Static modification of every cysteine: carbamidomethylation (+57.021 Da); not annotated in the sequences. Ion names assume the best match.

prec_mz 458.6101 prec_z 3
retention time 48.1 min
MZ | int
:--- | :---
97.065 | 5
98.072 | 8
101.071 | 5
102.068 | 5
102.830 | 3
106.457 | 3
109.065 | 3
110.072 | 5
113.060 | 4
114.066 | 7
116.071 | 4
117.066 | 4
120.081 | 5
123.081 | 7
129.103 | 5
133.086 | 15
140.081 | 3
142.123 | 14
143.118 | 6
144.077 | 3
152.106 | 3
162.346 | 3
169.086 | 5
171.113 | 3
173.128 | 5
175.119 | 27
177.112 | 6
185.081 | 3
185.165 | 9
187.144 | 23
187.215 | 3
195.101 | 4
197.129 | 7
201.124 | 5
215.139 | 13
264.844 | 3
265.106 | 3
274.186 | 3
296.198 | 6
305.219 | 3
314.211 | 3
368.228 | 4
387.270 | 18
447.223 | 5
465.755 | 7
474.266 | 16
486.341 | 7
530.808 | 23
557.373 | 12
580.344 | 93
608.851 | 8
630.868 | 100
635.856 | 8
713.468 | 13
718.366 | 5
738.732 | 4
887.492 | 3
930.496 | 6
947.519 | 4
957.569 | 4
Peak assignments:
175.119 → y1
274.186 → y2
387.270 → y3
486.341 → y4
557.373 → y5
713.468 → y7
947.519 → y9
474.266 → y9^2
530.808 → y10^2
580.344 → y11^2
630.868 → y12^2
215.139 → b2
314.211 → b3
718.366 → b7
930.496 → y9-NH3
465.755 → y9-NH3^2
197.129 → b2-H2O
296.198 → b3-H2O
187.144 → a2
143.118 → int. VA-CO
171.113 → int. VA
173.128 → int. TV-CO
201.124 → int. TV
447.223 → int. VIPD[Cation:Na]
Candidate: ITVIPDGVAVIVR plus a sodium ion in place of a proton (+21.982 Da), site not determined (90%)
From protein: Uncharacterized protein (ANACAC_01344, B0MCQ2); Protein positions: 414-426; Taxon: Anaerostipes caccae

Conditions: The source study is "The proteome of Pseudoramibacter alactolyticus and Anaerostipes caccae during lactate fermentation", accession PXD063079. The study's record names Anaerostipes caccae and Pseudoramibacter alactolyticus. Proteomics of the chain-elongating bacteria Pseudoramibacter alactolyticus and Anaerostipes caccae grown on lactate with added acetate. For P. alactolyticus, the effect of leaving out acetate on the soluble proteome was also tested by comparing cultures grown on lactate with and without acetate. Sample conditions: material: cells; time: mid-exponential phase. Digestion enzyme: trypsin. Fragmentation by HCD; spectra measured on Q Exactive.